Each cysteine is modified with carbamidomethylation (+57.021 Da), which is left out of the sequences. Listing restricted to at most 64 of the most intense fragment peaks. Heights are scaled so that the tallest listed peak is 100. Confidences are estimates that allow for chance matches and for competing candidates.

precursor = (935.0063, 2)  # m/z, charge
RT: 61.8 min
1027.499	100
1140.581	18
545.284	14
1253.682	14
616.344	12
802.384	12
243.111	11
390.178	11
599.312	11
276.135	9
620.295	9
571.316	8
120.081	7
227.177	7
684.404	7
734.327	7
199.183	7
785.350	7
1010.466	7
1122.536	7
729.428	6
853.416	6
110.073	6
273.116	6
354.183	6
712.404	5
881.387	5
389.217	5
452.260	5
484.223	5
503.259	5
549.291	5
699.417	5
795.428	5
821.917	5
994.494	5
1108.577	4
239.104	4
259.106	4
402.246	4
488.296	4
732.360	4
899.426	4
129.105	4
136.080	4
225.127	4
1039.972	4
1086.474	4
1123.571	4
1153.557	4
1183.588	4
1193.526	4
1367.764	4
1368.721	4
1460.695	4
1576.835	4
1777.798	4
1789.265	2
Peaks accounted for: 545.284 y4, 802.384 y6, 1027.499 y8, 1140.581 y9, 1253.682 y10, 821.917 y13 2+, 227.177 b2, 616.344 b5, 729.428 b6, 785.350 y6-NH3, 1010.466 y8-NH3, 1123.571 y9-NH3, 599.312 b5-NH3, 712.404 b6-NH3, 199.183 a2, 243.111 internal QN, 276.135 internal FQ, 389.217 internal LFQ, 390.178 internal FQN, 503.259 internal LFQN, 734.327 internal PQQEHN, 110.073 imm(H), 120.081 imm(F)
ID: ILFQNIIPQQEHNFK 90%
Formula: C87H133N23O23
Error: +1.9 ppm
Bond coverage: 6 of 14
Order not shown by the fragments: F3-N5, P8-Q9, Q10-E11, H12-K15

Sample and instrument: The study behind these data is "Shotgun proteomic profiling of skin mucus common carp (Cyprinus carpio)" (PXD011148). Sampled organism(s): Cyprinus carpio. The peptides result from digestion with trypsin. MS instrument: TripleTOF 5600.